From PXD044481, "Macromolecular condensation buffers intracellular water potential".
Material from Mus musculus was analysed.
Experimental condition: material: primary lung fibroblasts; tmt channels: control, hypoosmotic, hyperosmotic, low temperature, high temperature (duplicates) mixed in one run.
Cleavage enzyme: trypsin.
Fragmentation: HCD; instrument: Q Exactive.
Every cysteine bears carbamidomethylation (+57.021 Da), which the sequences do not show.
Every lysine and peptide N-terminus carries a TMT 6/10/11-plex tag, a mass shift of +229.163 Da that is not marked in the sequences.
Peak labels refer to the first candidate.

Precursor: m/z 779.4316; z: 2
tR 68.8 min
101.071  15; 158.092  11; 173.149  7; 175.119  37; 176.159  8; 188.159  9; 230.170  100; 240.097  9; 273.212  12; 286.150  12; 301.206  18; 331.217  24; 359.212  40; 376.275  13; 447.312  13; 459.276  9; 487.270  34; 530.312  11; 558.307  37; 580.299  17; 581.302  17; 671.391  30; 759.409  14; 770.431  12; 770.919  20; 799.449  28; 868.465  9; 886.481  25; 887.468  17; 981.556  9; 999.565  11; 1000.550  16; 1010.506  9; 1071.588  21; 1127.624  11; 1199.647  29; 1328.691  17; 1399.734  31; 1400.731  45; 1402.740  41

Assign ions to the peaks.
175.119 -> y1; 759.409 -> y6; 887.468 -> y7; 1000.550 -> y8; 1071.588 -> y9; 1199.647 -> y10; 359.212 -> b1; 487.270 -> b2; 558.307 -> b3; 671.391 -> b4; 799.449 -> b5; 886.481 -> b6; 999.565 -> b7; 1127.624 -> b8; 158.092 -> y1-NH3; 286.150 -> y2-NH3; 868.465 -> b6-H2O; 981.556 -> b7-H2O; 331.217 -> a1; 459.276 -> a2; 530.312 -> a3; 770.431 -> precursor-H2O²⁺; 770.919 -> precursor-NH3²⁺; 101.071 -> imm Q; 230.170 -> cleaved tag

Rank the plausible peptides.
1) EQALQSLQQQR | 0.99

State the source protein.
Early endosome antigen 1 (Eea1, Q8BL66), residues 747 to 757.